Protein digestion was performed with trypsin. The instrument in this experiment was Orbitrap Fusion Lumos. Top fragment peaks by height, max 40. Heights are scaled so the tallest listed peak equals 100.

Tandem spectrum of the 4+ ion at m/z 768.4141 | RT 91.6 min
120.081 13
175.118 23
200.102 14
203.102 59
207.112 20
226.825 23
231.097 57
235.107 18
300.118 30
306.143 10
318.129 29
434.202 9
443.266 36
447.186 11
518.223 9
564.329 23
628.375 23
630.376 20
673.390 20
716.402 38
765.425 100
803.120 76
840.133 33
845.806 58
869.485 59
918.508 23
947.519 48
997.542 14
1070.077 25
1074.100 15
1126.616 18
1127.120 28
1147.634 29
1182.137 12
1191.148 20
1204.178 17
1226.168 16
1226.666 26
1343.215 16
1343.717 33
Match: TESFAQLFEESLK(+304.21)EIETRPGSIVR (prob. 0.99)
Formula: C130[13C]7H221N33[15N]2O44
Precursor mass error: -1.1 ppm
Explained intensity: 78%
Backbone bonds with an ion: 13 of 23
Observed mass: 3069.627 Da
Residues whose order the peaks leave open: T1-E2, S11-E14, I15-E16, T17-R18, P19-V23
Assignments: y(1) = 175.118; y(6) = 628.375; y(8)++ = 443.266; y(10)++ = 564.329; y(14)+++ = 630.376; y(15)+++ = 673.390; y(16)++ = 1074.100; y(16)+++ = 716.402; y(17)++ = 1147.634; y(17)+++ = 765.425; y(18)++ = 1204.178; y(18)+++ = 803.120; y(19)+++ = 845.806; y(20)+++ = 869.485; y(21)+++ = 918.508; y(22)+++ = 947.519; b(2) = 231.097; b(3) = 318.129; y(9)-NH3 = 997.542; b(3)-H2O = 300.118; b(4)-H2O = 447.186; b(5)-H2O = 518.223; a(2) = 203.102; internal AQ = 200.102; internal SF-CO = 207.112; internal SF = 235.107; internal SFA = 306.143; internal SFAQ = 434.202; immonium F = 120.081